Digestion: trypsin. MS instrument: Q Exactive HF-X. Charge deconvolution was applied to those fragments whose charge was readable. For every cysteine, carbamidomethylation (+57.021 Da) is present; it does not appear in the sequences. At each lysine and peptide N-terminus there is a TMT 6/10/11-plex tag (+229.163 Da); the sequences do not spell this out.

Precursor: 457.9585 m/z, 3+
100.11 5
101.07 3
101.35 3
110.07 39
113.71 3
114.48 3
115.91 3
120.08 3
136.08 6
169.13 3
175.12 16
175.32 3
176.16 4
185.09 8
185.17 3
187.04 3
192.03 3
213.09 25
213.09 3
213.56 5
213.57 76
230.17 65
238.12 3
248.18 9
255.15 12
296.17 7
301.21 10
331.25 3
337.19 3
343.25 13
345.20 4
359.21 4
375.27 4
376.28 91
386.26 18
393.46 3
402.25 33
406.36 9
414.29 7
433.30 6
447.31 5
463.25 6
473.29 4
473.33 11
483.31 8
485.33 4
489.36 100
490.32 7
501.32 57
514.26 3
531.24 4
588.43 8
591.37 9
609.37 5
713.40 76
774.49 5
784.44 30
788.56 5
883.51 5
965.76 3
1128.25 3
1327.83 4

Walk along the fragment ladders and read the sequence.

Neutral mass 1370.854 Da (precursor m/z 457.9585, 3+).

y ions read from the C-terminal end; the starting point is water plus a proton (19.018):
y1 376.28: +357.26 = K(+229.16)
y2 489.36: +113.08 = L/I
y3 588.43: +99.07 = V
y 774.49: +186.06 = possibly W, or A + D, or E + G (order not shown)
Spacing between the final y ion and MH+: 597.37 = unidentified residues

b series, N-terminal end first, starting from the mass of a proton (1.007):
b1 301.21: +300.20 = A with the terminal +229.16
b2 402.25: +101.04 = T
b3 501.32: +99.07 = V
b5 713.40: +212.08 = possibly D + P (order not shown)
b6 784.44: +71.04 = A
b7 883.51: +99.07 = V
From the final b ion to the full peptide (MH+, water subtracted): 470.34 = possibly K(+229.16) + L/I (order not shown)

Between the cleavages of b 501.32 and y 774.49, by the precursor mass: 97.06 = P
Between the cleavages of b 713.40 and y 774.49, by the precursor mass: 115.02 = D

The peptide comes out as ATVPDAVLK, calculated mass 1370.854 Da. These steps cannot tell L from I.

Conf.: 0.99
Peak identities: {"internal PD-CO": 185.09, "internal PD": 213.09, "tag ion": 230.17, "b1": 301.21, "y1": 376.28, "b2": 402.25, "a3": 473.33, "b3-H2O": 483.31, "y2": 489.36, "b3": 501.32, "y3": 588.43, "b5": 713.40, "y5": 774.49, "b6": 784.44, "b7": 883.51}